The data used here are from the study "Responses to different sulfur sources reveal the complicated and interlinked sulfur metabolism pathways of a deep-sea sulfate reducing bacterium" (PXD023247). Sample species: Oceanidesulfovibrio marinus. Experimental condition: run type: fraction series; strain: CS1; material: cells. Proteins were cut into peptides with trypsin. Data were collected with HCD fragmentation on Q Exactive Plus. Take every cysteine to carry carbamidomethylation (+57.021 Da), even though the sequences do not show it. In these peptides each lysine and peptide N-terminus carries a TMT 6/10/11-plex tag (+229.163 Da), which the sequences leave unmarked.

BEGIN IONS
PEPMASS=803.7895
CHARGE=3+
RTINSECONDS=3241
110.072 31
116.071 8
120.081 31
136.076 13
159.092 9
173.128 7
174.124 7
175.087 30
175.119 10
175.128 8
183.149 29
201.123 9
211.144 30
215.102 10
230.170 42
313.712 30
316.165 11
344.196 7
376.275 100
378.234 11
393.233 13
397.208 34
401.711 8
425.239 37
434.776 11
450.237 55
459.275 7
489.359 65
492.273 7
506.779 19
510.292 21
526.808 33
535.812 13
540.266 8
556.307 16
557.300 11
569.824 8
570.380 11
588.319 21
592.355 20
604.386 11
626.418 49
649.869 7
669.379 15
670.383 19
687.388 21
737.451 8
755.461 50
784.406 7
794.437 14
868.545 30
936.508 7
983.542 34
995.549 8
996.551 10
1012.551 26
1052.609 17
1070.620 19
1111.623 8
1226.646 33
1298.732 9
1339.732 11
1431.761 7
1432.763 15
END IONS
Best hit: GTAEVDPIVDIW[+15.9949]IEHLK - 90%
Theoretical neutral mass: 2408.3357 Da
Explained intensity: 64%
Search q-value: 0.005
Labelled peaks: [(376.275, "y1 +K"), (489.359, "y2 +L"), (626.418, "y3 +H"), (313.712, "y3^2"), (755.461, "y4 +E"), (378.234, "y4^2"), (868.545, "y5 +I"), (434.776, "y5^2"), (1070.620, "y6 +W[+15.9949]"), (535.812, "y6^2"), (592.355, "y7^2 +I"), (1298.732, "y8 +D"), (649.869, "y8^2"), (459.275, "b3 +GTA"), (588.319, "b4 +E"), (687.388, "b5 +V"), (1012.551, "b8 +DPI"), (1111.623, "b9 +V"), (1226.646, "b10 +D"), (1339.732, "b11 +I"), (737.451, "y4-H2O"), (1052.609, "y6-H2O"), (526.808, "y6-H2O^2"), (669.379, "b5-H2O"), (784.406, "b6-H2O"), (183.149, "int. PI-CO"), (211.144, "int. PI"), (215.102, "int. VD"), (316.165, "int. IW[+15.9949]"), (425.239, "int. VDPI"), (110.072, "immonium H"), (159.092, "immonium W"), (230.170, "cleaved tag")]